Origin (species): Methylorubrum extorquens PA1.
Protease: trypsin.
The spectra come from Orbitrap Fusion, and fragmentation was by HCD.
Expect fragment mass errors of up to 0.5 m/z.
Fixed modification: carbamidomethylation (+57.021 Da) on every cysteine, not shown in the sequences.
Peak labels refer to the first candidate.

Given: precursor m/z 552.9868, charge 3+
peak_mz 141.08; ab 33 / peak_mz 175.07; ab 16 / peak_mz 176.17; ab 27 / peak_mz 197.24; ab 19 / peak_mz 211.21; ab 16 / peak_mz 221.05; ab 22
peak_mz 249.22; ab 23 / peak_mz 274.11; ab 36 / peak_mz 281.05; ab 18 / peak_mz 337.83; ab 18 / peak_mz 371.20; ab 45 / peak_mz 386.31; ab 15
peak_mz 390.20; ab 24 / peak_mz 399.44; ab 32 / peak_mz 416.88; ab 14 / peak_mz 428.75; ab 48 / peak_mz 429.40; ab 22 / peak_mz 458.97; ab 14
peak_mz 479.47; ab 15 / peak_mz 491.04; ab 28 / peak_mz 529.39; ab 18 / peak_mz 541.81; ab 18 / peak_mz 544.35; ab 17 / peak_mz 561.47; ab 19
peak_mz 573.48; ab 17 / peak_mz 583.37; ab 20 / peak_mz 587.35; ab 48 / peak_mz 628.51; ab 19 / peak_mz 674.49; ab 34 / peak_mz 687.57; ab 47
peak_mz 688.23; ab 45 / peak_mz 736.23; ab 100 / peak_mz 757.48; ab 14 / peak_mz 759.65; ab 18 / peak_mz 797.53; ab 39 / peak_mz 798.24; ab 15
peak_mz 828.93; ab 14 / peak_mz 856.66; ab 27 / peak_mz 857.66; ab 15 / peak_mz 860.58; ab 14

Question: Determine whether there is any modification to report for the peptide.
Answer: None.

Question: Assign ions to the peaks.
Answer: 736.23 y13^2+ | 587.35 y5 | 687.57 y12^2+ | 371.20 y3 | 797.53 y7 | 274.11 y2 | 399.44 y7^2+ | 175.07 y1 | 479.47 b9^2+ | 860.58 b8 | 458.97 y12^3+

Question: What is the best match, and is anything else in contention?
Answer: ADPPRPILPLSEPVR [99%]

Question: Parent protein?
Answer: Dihydrodipicolinate synthase family protein (KEC54_03790, A0AAX3WGX8), residues 270 to 284; the same sequence is also encoded elsewhere (other genes: 1).